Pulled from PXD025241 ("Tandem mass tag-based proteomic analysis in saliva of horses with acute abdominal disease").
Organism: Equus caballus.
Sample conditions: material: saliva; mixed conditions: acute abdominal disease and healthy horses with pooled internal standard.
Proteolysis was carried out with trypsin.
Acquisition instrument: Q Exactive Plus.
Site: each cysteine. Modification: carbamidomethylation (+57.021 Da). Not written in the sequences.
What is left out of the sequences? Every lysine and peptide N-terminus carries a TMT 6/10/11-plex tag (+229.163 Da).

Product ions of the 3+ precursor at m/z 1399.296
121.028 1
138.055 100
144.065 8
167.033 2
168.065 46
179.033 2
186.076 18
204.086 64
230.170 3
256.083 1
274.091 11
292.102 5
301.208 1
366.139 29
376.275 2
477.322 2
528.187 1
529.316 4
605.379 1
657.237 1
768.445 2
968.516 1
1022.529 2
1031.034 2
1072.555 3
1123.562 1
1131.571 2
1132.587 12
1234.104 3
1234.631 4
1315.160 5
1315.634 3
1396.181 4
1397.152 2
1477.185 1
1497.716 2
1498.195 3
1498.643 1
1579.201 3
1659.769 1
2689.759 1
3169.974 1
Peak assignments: y_1 +K at 376.28 | y_2 +T at 477.32 | y_3 +Q at 605.38 | y_4 +Y at 768.45 | y_6 +AE at 968.52 | y_7 +Y at 1131.57 | b_1 +A at 301.21 | b_3 +LD at 529.32 | oxonium HexNAc fragment at 138.06 | oxonium HexNAc fragment at 144.07 | oxonium HexNAc-2H2O at 168.07 | oxonium HexNAc-H2O at 186.08 | oxonium HexNAc at 204.09 | oxonium HexHexNAc at 366.14 | oxonium Hex2HexNAc at 528.19 | Y0²⁺ at 1031.03 | Y1²⁺ at 1132.59 | Y3²⁺ at 1315.16 | Y4²⁺ at 1396.18 | Y5²⁺ at 1477.19 | cleaved tag at 230.17
Proposed peptide: ALDNSSLYAEYQTK with an N-glycan of about 2134 Da, composition not settled, taking the precursor as the M+1 isotope peak
Posterior probability: 0.90
Measured neutral mass: 4194.866 Da